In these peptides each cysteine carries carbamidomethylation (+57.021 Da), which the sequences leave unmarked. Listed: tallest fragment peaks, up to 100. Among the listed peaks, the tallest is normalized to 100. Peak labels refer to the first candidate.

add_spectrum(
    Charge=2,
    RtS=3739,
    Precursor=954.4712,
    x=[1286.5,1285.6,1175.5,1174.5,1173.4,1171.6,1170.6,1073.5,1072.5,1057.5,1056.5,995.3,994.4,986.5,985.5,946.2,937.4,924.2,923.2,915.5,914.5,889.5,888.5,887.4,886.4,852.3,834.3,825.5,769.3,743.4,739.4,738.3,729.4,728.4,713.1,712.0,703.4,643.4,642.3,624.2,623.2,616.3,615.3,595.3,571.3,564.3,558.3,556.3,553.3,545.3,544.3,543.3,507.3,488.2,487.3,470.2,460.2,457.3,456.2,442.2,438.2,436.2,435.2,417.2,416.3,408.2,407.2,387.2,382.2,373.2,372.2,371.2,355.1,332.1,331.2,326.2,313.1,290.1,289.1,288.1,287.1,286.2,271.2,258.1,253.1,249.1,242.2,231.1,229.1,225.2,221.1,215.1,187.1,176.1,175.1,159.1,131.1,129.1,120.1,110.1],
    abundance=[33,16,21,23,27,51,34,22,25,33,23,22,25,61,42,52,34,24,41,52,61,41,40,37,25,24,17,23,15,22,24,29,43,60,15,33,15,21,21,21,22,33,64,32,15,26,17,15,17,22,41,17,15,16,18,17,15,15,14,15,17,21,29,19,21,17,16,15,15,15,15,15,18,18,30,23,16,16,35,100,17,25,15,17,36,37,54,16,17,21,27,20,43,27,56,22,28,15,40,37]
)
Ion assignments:
mz,ion
175.1,y1
288.1,y2
416.3,y3
544.3,y4
615.3,y5
728.4,y6
914.5,y7
985.5,y8
1056.5,y9
1170.6,y10
1285.6,y11
712.0,y12^2
769.3,y13^2
242.2,b2
371.2,b3
623.2,b5
738.3,b6
852.3,b7
923.2,b8
994.4,b9
225.2,b2-NH3
834.3,b7-H2O
595.3,a5
110.1,H immonium
159.1,W immonium
616.3,y5 iso1
924.2,b8 iso1
Possible identities:
- LQEDHDNAAWLAQQLR 99%
Elemental formula: C82H126N26O27
Explained intensity: 35%
Cleavages seen: 14 of 15
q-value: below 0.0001

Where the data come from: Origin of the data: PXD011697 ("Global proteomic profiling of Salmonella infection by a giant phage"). Sample: Salmonella phage SPN3US. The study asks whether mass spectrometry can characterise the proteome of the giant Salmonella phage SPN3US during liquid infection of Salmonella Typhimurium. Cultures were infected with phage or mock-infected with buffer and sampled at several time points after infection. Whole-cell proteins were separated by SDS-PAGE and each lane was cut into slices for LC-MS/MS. The sample: material: cells; medium: M9CA medium with glucose. The proteins underwent trypsin digestion. Run on Orbitrap Fusion Lumos. Expect fragment mass errors of up to 0.5 m/z.